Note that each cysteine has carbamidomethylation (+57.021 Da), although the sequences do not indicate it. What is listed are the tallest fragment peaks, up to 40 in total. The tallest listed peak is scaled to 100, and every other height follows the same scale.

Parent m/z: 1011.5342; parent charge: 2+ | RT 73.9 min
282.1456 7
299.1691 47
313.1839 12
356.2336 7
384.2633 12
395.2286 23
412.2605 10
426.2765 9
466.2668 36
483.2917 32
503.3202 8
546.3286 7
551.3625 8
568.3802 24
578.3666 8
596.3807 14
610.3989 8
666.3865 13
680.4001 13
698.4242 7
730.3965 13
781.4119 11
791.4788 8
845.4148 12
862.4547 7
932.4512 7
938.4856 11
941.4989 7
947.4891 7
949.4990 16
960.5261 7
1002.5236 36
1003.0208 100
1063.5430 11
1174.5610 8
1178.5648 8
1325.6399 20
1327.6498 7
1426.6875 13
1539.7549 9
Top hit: QGLLALTFDNPADYDKIK, probability 99%
Chemical formula: C92H144N22O29
Calculated mass: 2021.0470 Da
Precursor mass error: +3.4 ppm
Intensity explained: 81%
Backbone bonds with an ion: 13 of 17
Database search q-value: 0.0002
Annotated peaks: 1003.0208 = p-NH3++ | 299.1691 = b3+ | 466.2668 = b5-NH3+ | 1002.5236 = p-H2O++ | 483.2917 = b5+ | 568.3802 = a6+ | 395.2286 = b4-NH3+ | 1325.6399 = y11+ | 949.4990 = y8+ | 596.3807 = b6+ | 680.4001 = b7-NH3+ | 666.3865 = y5+ | 1426.6875 = y12+ | 384.2633 = a4+ | 1063.5430 = y9+ | 781.4119 = y6+ | 938.4856 = b17++ | 412.2605 = b4+ | 1539.7549 = y13+ | 1178.5648 = y10+ | 578.3666 = b6-H2O+ | 503.3202 = y4+ | 947.4891 = y17++ | 282.1456 = b3-NH3+ | 862.4547 = y15++ | 941.4989 = b9-H2O+

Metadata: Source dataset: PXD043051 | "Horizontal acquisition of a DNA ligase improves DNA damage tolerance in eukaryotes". Species sampled: Adineta vaga. Conditions of this sample: material: whole animal soluble protein extract. The sample was digested using trypsin. Instrument for these spectra: timsTOF Pro.